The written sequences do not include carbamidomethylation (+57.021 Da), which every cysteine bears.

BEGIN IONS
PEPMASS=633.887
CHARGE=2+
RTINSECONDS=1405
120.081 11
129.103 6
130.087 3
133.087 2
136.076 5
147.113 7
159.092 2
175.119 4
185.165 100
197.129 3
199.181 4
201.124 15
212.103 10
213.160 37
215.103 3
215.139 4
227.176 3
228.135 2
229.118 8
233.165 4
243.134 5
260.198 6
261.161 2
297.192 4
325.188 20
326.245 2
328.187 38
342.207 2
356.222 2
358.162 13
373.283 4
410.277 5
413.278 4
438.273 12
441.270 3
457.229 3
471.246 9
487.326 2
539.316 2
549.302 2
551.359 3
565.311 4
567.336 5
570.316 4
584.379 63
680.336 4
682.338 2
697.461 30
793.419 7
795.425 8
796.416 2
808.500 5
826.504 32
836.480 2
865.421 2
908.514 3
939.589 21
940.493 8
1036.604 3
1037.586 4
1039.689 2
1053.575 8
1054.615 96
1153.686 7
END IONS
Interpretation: LVDLELPNILK 99%
Explained intensity: 85%
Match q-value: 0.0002
From protein: Methyl-accepting chemotaxis protein (VC_A0176, Q9KMZ0)
Species: Vibrio cholerae
Fragment annotation:
* 129.103 = y1-H2O
* 130.087 = y1-NH3
* 147.113 = y1
* 185.165 = a2
* 199.181 = int. IL-CO
* 201.124 = int. DL-CO
* 212.103 = int. PN
* 213.160 = b2
* 215.103 = int. VD
* 215.139 = int. LE-CO
* 227.176 = int. IL
* 228.135 = int. NI
* 229.118 = int. DL
* 243.134 = int. LE
* 260.198 = y2
* 325.188 = int. LPN
* 328.187 = b3
* 356.222 = int. LEL
* 358.162 = int. DLE
* 373.283 = y3
* 413.278 = a4
* 438.273 = int. LPNI
* 441.270 = b4
* 457.229 = int. VDLE
* 471.246 = int. DLEL
* 487.326 = y4
* 570.316 = b5
* 584.379 = y5
* 697.461 = y6
* 808.500 = y7-H2O
* 826.504 = y7
* 939.589 = y8
* 1036.604 = y9-H2O
* 1037.586 = y9-NH3
* 1054.615 = y9
* 1153.686 = y10

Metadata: The sample was sourced from Vibrio cholerae O1 biovar El Tor str. N16961. The sample: strain: N16961; material: membrane fraction; fraction: gel band 10. Proteins were proteolysed with trypsin. For these measurements the instrument was Orbitrap Fusion Lumos.